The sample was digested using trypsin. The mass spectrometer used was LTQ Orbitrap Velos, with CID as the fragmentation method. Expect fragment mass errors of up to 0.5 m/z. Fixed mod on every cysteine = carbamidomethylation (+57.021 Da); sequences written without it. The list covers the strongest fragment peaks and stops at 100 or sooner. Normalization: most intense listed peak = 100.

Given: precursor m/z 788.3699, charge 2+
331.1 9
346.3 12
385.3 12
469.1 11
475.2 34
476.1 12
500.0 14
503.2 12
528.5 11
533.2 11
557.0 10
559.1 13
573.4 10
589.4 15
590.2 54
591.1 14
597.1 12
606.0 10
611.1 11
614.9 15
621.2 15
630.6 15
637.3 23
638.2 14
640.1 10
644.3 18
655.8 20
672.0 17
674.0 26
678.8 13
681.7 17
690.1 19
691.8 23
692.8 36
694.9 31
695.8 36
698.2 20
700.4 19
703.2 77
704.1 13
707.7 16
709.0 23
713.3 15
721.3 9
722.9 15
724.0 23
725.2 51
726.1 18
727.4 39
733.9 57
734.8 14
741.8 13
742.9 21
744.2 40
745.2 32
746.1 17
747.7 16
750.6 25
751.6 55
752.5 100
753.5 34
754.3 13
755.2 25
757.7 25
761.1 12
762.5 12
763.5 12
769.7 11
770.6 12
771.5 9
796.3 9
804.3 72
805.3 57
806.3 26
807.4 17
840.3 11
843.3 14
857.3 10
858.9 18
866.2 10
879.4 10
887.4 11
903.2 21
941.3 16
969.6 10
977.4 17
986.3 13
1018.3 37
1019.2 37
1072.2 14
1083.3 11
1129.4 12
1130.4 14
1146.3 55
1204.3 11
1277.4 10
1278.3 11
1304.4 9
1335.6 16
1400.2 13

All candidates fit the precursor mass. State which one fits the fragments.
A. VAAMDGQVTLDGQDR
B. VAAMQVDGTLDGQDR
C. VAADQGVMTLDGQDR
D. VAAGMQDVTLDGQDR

D fits best.

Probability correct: 99%
Fragment assignments:
* 475.2 = y4
* 476.1 = y4 iso1
* 590.2 = y5
* 591.1 = y5 iso1
* 703.2 = y6
* 704.1 = y6 iso1
* 755.2 = b8-NH3
* 804.3 = y7
* 986.3 = b10
* 1018.3 = y9
* 1129.4 = y10-NH3
* 1146.3 = y10
* 1277.4 = y11